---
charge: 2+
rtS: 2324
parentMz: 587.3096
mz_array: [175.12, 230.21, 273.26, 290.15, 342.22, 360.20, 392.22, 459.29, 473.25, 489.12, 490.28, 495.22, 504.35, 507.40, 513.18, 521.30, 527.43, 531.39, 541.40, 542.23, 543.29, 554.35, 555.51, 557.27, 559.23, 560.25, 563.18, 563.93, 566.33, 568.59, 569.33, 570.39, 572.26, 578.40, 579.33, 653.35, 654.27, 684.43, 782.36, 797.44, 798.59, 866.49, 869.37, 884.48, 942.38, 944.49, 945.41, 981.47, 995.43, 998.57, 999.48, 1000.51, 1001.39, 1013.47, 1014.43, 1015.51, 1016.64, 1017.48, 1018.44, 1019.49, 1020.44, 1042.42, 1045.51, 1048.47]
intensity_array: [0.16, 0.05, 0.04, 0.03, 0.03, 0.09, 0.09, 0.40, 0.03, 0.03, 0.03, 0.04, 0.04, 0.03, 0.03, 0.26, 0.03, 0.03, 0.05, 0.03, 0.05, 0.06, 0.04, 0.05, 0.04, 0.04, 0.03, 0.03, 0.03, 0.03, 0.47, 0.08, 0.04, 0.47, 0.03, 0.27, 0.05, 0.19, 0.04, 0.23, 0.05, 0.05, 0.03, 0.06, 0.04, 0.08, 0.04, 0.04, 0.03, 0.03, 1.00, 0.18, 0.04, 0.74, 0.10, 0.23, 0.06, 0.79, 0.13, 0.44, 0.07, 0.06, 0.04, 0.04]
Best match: (+304.21)-SEYLSDR
Estimated confidence: 99%
Monoisotopic mass: 1172.5998 Da | Intensity explained: 41% | Backbone bonds with an ion: 6 of 6 | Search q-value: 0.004 | From protein: Protein still life, isoform SIF type 1 (sif, P91621) | Protein's organism: Drosophila melanogaster
Identified fragments: 175.12 -> y(1); 290.15 -> y(2); 490.28 -> y(4); 653.35 -> y(5); 782.36 -> y(6); 392.22 -> b(1); 521.30 -> b(2); 684.43 -> b(3); 797.44 -> b(4); 884.48 -> b(5); 999.48 -> b(6); 360.20 -> y(3)-NH3; 473.25 -> y(4)-NH3; 866.49 -> b(5)-H2O; 981.47 -> b(6)-H2O; 578.40 -> precursor-H2O++; 654.27 -> y(5) iso1; 798.59 -> b(4) iso1; 1000.51 -> b(6) iso1

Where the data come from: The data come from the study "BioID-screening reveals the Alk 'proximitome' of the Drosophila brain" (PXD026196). Biological source: Drosophila melanogaster. Experimental condition: material: larval brain; extract: streptavidin pull-down of biotinylated proteins. The protein sample was treated with trypsin for digestion. The fragmentation method was CID, and the measurements were made on Orbitrap Fusion Lumos. Expect fragment mass errors of up to 0.5 m/z.